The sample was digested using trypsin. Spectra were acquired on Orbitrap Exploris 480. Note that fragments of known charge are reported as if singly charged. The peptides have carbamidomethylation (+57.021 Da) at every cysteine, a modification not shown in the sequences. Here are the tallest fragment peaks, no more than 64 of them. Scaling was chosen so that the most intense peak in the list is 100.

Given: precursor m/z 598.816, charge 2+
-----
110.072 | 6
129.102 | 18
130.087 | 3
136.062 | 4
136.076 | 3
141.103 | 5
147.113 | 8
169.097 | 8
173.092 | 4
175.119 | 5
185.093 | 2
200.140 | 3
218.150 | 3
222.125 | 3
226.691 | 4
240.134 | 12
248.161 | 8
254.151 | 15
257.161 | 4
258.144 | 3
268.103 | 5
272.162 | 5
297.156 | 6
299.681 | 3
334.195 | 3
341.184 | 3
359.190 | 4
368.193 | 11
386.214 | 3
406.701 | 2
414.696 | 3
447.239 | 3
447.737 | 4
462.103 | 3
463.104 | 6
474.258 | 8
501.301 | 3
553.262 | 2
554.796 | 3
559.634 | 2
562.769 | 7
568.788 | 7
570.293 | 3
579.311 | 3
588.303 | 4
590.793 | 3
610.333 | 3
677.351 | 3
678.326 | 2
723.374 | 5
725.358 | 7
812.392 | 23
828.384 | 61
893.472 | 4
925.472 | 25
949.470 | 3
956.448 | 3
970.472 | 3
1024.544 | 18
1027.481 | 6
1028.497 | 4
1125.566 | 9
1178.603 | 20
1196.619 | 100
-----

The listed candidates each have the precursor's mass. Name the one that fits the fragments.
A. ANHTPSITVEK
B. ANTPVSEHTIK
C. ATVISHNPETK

Answer: C
Match counts for b and y ions: 1 for A, 2 for B and 13 for C.

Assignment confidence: very high, 99%
Matched peaks: 110.072 -> immonium H, 129.102 -> y1-H2O, 130.087 -> y1-NH3, 147.113 -> y1, 173.092 -> b2, 248.161 -> y2, 254.151 -> b3-H2O, 272.162 -> b3, 359.190 -> y3-H2O, 406.701 -> y7(2+), 474.258 -> y4, 570.293 -> y5-H2O, 588.303 -> y5, 723.374 -> b7, 725.358 -> y6, 812.392 -> y7, 925.472 -> y8, 949.470 -> b9, 1024.544 -> y9